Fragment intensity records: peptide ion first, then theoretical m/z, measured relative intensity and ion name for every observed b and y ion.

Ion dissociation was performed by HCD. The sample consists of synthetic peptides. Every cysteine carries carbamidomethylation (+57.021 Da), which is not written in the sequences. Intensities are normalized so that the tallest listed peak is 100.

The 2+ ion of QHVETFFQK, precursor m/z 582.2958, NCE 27
147.1128 49 y1
266.1248 36 b2
275.1714 29 y2
365.1932 20 b3
422.2398 29 y3
445.2138 2 b7^2
494.2358 3 b4
518.2665 54 y8^2
569.3082 29 y4
595.2834 3 b5
670.3559 44 y5
742.3519 8 b6
799.3985 76 y6
889.4203 10 b7
898.4669 100 y7
1017.4789 5 b8
1035.5258 2 y8

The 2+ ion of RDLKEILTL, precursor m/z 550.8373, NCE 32
132.1019 21 y1
233.1496 100 y2
272.1353 11 b2
321.6821 17 b5^2
346.2336 6 y3
378.2242 57 b6^2
385.2194 14 b3
434.7662 32 b7^2
485.2900 31 b8^2
513.3143 26 b4
642.3569 69 b5
755.4410 83 b6
868.5251 89 b7
969.5728 6 b8

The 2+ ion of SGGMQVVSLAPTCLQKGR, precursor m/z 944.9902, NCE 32
175.1190 11 y1
202.0822 20 b3
232.1404 9 y2
333.1227 18 b4
360.2354 9 y3
461.1813 31 b5
488.2939 7 y4
515.7767 4 y9^2
560.2497 42 b6
601.3780 4 y5
659.3181 11 b7
761.4087 4 y6
862.4564 4 y7
930.4713 4 b10
959.5091 100 y8
1030.5463 69 y9
1128.5718 4 b12
1143.6302 22 y10
1230.6624 60 y11
1329.7307 38 y12
1428.7992 9 y13

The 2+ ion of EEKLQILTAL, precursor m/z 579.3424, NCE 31
132.1019 90 y1
203.1390 100 y2
304.1867 26 y3
500.2715 17 b4
628.3301 43 b5
741.4141 89 b6
854.4982 33 b7
1026.5830 19 b9

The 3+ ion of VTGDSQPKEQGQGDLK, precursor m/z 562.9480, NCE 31
147.1128 6 y1
201.1234 28 b2
373.1718 2 b4
460.2038 1 b5
550.2908 43 y10^2
588.2624 7 b6
614.3200 3 y11^2
657.8361 19 y12^2
715.3495 11 y13^2
743.8602 100 y14^2
794.3841 87 y15^2
1002.5214 4 y9
1099.5742 62 y10

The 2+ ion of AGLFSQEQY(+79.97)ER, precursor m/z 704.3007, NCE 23
175.1190 10 y1
242.1499 39 b3
304.1616 11 y2
389.2183 15 b4
466.6791 3 y6^2
476.2504 8 b5
510.1951 9 y7^2
547.1912 21 y3
583.7293 81 y8^2
604.3090 10 b6
640.2714 26 y9^2
668.7821 9 y10^2
675.2498 22 y4
733.3515 8 b7
804.2924 20 y5
861.4101 3 b8
932.3510 13 y6
1019.3830 100 y7
1166.4514 25 y8

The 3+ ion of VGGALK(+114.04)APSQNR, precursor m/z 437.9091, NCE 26
157.0972 11 b2
175.1190 2 y1
214.1186 5 b3
285.1557 6 b4
289.1619 3 y2
301.1562 28 y5^2
320.6925 2 b6^2
336.6748 3 y6^2
398.2398 6 b5
417.2205 5 y3
457.7438 13 y7^2
504.2525 15 y4
514.2858 14 y8^2
549.8044 11 y9^2
569.3042 1 b11^2
578.3151 9 y10^2
601.3052 100 y5
606.8258 28 y11^2
640.3777 5 b6
672.3423 43 y6
711.4148 7 b7
914.4802 9 y7

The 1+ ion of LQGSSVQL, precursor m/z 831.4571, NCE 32
242.1499 100 b2
260.1605 46 y2
299.1714 26 b3
359.2289 9 y3
386.2034 13 b4
473.2354 11 b5
572.3038 21 b6
700.3624 11 b7
718.3730 8 y7

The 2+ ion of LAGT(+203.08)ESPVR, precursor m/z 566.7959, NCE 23
175.1190 4 y1
185.1284 100 b2
242.1499 11 b3
371.2401 14 y3
458.2722 39 y4
587.3148 38 y5
891.4418 12 y6
948.4633 25 y7

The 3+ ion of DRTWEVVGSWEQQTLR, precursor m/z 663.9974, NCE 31
175.1190 33 y1
288.2030 12 y2
344.6561 6 b5^2
389.2507 23 y3
394.1903 6 b6^2
472.2352 6 b8^2
480.7485 10 y7^2
517.3093 28 y4
559.2623 10 b4
645.3679 64 y5
688.3049 81 b5
774.4105 74 y6
787.3734 100 b6
886.4418 41 b7
943.4632 28 b8
960.4897 32 y7
1030.4952 30 b9
1047.5217 14 y8
1104.5432 56 y9
1203.6117 9 y10
1216.5746 6 b10
1345.6172 7 b11
1473.6757 5 b12

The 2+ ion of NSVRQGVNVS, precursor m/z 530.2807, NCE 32
106.0499 3 y1
202.0822 8 b2
205.1183 7 y2
301.1506 4 b3
371.2037 5 b7^2
428.2252 12 b8^2
457.2518 7 b4
477.7594 6 b9^2
585.3104 3 b5
642.3318 10 b6
741.4002 44 b7
759.4108 10 y7
855.4431 100 b8
858.4792 8 y8
945.5112 2 y9
954.5115 2 b9

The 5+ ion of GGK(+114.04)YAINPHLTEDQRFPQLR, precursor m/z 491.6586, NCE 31
115.0502 12 b2
175.1190 6 y1
179.0977 1 b3^2
257.1608 1 y4^2
288.2030 2 y2
357.1881 21 b3
408.7456 2 y6^2
416.2616 1 y3
472.7749 100 y7^2
513.3143 6 y4
513.9391 44 y12^3
520.2514 5 b4
530.2883 7 y8^2
546.2900 42 y13^3
584.3043 13 y14^3
591.2885 14 b5
594.8096 5 y9^2
621.9990 8 y15^3
645.3335 28 y10^2
645.6780 11 y16^3
660.3828 2 y5
700.0325 6 y17^3
701.8755 47 y11^2
704.3726 2 b6
770.4050 16 y12^2
818.9313 42 y13^2
875.9528 11 y14^2
932.4948 1 y15^2
944.5425 2 y7

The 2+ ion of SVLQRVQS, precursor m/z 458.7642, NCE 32
106.0499 3 y1
187.1077 29 b2
234.1084 2 y2
300.1918 1 b3
365.7140 4 y6^2
489.2780 13 y4
584.3515 8 b5
617.3365 38 y5
683.4199 4 b6
730.4206 100 y6
829.4890 2 y7